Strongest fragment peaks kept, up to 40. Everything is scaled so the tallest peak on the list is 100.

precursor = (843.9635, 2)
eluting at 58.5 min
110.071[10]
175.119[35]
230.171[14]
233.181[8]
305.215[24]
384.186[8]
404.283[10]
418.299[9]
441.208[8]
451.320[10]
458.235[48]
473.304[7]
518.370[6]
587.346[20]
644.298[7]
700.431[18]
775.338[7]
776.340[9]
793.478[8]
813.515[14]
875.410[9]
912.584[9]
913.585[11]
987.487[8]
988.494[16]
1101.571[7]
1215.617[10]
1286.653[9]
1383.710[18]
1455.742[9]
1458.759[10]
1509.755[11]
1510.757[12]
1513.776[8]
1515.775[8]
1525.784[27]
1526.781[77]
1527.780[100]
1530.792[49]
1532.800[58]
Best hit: (tmtpro)-PANILVMGEGPER
P(correct): 99%
Elemental formula: C67[13C]7H124N18[15N]2O22S
Calculated mass: 1685.9095 Da
Error: +1.7 ppm
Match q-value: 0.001
Neutral mass: 1685.912 Da
Assignments: y1 = 175.119, y4 = 458.235, y6 = 644.298, y7 = 775.338, y9 = 987.487, b2 = 473.304, b3 = 587.346, b4 = 700.431, b5 = 813.515, b6 = 912.584, y3-NH3 = 384.186, y4-NH3 = 441.208, whole tag = 305.215

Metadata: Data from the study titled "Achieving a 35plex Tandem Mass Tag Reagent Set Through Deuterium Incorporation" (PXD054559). The sample was obtained from Homo sapiens. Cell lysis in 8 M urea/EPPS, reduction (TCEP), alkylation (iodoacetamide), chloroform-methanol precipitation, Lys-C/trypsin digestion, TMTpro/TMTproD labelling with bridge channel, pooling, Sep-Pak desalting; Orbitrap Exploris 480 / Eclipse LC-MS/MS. Experimental condition: material: cells. The sample was digested using trypsin. Fragmentation method: HCD.